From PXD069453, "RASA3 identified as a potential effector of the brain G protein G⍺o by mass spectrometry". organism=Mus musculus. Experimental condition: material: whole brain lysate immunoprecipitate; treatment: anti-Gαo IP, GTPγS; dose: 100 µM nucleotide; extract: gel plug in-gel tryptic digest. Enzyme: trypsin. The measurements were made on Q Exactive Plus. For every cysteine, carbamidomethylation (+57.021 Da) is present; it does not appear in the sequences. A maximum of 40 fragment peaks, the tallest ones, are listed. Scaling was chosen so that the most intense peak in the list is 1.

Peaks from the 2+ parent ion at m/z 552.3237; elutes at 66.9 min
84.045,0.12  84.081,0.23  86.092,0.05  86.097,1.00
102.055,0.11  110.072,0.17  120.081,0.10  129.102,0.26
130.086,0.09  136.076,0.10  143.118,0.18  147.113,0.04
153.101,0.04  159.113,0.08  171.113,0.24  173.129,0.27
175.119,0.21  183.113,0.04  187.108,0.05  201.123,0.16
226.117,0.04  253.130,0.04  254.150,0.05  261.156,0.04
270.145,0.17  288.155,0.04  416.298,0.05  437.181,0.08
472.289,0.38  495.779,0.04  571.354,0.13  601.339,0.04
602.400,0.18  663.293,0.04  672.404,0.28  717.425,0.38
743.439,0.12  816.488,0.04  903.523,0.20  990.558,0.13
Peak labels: 175.119 y1 +R, 416.298 y3 +LK, 602.400 y5 +SV, 717.425 y6 +D, 816.488 y7 +V, 903.523 y8 +S, 990.558 y9 +S, 495.779 y9^2, 201.123 b2 +LS, 288.155 b3 +S, 183.113 b2-18, 270.145 b3-18, 173.129 a2, 159.113 int(SV-28), 187.108 int(SV), 84.081 immonium K-17, 86.097 immonium L/I
Match: LSSVDSVLKR (almost certain)
Mods: none | Molecular formula: C47H86N14O16 | Error: -1.6 ppm | Matched intensity: 55% | Bond coverage: 7 of 9 | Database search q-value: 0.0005 | Organism: Mus musculus | Precursor neutral mass: 1102.633 Da | Residues whose order the peaks leave open: S6-V7, L8-K9